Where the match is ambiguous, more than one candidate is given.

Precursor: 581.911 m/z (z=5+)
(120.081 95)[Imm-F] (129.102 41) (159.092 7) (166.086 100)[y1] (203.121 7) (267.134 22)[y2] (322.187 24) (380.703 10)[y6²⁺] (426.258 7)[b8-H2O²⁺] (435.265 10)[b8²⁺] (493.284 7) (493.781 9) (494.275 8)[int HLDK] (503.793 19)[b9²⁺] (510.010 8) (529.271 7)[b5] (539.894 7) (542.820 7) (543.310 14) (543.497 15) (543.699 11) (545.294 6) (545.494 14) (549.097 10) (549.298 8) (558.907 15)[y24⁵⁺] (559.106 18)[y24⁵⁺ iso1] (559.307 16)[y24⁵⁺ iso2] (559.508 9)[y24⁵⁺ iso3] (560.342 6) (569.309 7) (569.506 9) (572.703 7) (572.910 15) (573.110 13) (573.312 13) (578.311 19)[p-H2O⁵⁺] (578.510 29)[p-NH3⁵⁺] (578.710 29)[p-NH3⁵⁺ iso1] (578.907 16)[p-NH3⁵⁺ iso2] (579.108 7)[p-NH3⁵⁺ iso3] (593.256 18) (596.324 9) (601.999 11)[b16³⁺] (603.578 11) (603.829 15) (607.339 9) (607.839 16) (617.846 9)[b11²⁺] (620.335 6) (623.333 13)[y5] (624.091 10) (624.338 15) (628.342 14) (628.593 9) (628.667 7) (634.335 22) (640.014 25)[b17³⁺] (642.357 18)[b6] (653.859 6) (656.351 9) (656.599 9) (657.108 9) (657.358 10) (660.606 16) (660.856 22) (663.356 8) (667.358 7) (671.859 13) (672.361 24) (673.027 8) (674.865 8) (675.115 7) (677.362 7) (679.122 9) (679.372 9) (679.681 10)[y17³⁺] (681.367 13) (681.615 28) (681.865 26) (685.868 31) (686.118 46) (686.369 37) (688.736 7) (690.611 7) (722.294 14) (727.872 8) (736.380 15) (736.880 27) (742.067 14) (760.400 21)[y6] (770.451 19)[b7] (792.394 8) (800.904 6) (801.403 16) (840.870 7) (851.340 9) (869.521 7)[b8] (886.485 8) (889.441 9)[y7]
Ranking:
* DGSRLIKVHLDKAQQNNVEHKVETF, probability 99%
Modified residues: none; Chemical formula: C126H205N39O40; Monoisotopic mass: 2904.5206 Da; Backbone bonds with an ion: 14 of 24; Taxon: Homo sapiens; Observed mass: 2904.519 Da; Order not shown by the fragments: G2-L5, L10-D11, K12-N16, K21-E23
Apparently also in the isolation window: KFSDDEEEEEVVKDGRPKW, charge 4, m/z 581.28; its peaks: b5 593.256, b6 722.294, b7 851.340, y7 886.485

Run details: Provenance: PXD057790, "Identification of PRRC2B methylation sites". Source organism: Homo sapiens. The study asks whether arginines in the RG-rich regions of the human RNA-binding protein PRRC2B are methylated. HA-tagged PRRC2B was immunoprecipitated from transfected HEK 293T cells, digested with chymotrypsin and analysed by LC-MS/MS to map methylated arginines. Recorded for this sample: strain: HEK 293T; extract: chymotrypsin digest. Enzyme used for proteolysis: chymotrypsin. Spectra were acquired by HCD fragmentation; the instrument was Q Exactive.